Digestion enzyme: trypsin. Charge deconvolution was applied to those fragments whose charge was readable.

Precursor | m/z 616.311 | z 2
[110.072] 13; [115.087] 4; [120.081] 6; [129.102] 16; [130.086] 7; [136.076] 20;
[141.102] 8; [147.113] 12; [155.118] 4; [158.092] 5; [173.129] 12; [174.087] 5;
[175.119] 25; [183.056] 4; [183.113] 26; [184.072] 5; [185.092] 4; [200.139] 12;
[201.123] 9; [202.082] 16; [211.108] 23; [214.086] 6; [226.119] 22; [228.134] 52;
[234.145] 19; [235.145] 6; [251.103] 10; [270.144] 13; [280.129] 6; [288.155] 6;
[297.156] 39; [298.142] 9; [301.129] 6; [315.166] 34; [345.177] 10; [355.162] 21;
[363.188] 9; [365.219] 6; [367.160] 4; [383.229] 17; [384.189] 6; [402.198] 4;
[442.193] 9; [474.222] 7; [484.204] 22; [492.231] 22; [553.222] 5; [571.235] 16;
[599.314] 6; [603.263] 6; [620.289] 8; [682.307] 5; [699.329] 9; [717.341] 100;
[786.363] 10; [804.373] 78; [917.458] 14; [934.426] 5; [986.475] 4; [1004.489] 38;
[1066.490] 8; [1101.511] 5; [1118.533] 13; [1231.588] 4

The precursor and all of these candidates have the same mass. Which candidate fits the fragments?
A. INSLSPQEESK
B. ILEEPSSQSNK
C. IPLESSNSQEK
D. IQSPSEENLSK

Choose A, INSLSPQEESK. In terms of matched b and y ions, the counts are 12 for A, 2 for B, 2 for C and 3 for D.

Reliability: secure
Fragment annotation: 129.102 is y1-H2O, 130.086 is y1-NH3, 147.113 is y1, 173.129 is internal SL-CO, 174.087 is internal NS-CO, 183.113 is internal SL-H2O, 184.072 is internal NS-H2O, 185.092 is internal SP, 200.139 is a2, 201.123 is internal SL, 202.082 is internal NS, 211.108 is b2-NH3, 226.119 is internal PQ, 228.134 is b2, 234.145 is y2, 270.144 is internal SLS-H2O, 288.155 is internal SLS, 297.156 is b3-H2O, 298.142 is b3-NH3, 315.166 is b3, 345.177 is y3-H2O, 355.162 is internal PQE, 363.188 is y3, 402.198 is internal NSLS, 442.193 is internal SPQE, 474.222 is y4-H2O, 484.204 is internal PQEE, 492.231 is y4, 571.235 is internal PQEES, 603.263 is y5-NH3, 620.289 is y5, 699.329 is y6-H2O, 717.341 is y6, 786.363 is y7-H2O, 804.373 is y7, 917.458 is y8, 986.475 is y9-H2O, 1004.489 is y9, 1101.511 is y10-NH3, 1118.533 is y10